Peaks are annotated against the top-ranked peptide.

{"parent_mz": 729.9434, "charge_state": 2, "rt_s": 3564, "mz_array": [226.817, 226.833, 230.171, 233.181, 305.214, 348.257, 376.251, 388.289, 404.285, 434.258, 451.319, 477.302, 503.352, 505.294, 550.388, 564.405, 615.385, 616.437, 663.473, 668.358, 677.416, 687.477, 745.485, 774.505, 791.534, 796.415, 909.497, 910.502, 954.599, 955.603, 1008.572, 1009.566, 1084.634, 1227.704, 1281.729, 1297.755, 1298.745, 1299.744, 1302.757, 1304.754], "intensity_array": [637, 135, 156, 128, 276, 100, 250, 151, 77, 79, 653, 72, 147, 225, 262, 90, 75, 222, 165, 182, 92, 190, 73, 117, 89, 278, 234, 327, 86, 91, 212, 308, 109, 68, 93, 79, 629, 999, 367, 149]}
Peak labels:
- 305.214: cleaved tag
- 348.257: a1+
- 376.251: b1+
- 451.319: y1+
- 477.302: a2+
- 505.294: b2+
- 550.388: y2+
- 663.473: y3+
- 668.358: b3+
- 774.505: y4-NH3+
- 791.534: y4+
- 796.415: b4+
- 909.497: b5+
- 954.599: y5+
- 955.603: y5+ 13C
- 1008.572: b6+
Likeliest peptide: [TMTpro]-AEYQLVK[TMTpro]
ID confidence: 99%
Other possibilities: none
PTMs: a TMTpro tag on the N-terminus and a TMTpro tag on K7
Chemical formula: C55[13C]14H113N11[15N]4O18
Backbone bonds with an ion: 6 of 6
Order not shown by the fragments: none

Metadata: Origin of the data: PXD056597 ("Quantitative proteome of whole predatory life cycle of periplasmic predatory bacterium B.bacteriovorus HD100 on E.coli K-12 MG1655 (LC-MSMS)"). organism=Bdellovibrio bacteriovorus HD100. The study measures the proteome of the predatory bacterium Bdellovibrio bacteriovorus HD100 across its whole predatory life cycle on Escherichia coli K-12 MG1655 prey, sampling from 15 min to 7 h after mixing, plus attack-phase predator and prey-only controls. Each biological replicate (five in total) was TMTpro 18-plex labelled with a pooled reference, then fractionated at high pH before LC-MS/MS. Experimental condition: strain: HD100 and K-12 MG1655; material: cell pellet; genotype: wild type; medium: Ca/HEPES buffer. The peptides result from digestion with trypsin. MS instrument: Orbitrap Fusion Lumos.